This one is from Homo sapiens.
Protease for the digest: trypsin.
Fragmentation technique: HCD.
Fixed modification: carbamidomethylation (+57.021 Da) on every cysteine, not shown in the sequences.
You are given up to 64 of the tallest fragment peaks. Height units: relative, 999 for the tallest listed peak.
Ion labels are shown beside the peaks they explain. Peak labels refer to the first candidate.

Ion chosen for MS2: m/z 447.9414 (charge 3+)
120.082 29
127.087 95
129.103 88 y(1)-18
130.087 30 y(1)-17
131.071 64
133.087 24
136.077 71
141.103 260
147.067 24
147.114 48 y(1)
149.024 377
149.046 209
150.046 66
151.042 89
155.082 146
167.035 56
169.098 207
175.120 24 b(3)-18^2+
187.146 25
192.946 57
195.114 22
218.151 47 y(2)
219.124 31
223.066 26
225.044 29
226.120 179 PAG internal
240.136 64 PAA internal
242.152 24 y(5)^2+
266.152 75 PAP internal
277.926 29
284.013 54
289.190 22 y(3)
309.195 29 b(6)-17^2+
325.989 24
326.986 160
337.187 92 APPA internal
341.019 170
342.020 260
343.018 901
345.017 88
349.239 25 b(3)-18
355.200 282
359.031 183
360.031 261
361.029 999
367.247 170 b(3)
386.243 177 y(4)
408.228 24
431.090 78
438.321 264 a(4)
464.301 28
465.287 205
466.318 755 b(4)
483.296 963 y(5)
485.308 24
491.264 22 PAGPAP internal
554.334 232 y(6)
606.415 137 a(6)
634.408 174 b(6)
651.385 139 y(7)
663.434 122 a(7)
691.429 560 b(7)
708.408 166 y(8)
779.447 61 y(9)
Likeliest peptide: RPLVPAGPAPPAAK (prob. 0.99)
Chemical formula: C62H104N18O15
Precursor mass error: +7.1 ppm
Intensity explained: 45%
Protein: Transcription initiation factor TFIID subunit 4 (TAF4, O00268)
Organism: Homo sapiens
Precursor neutral mass: 1340.802 Da
Order not fixed by the main ion series: R1-L3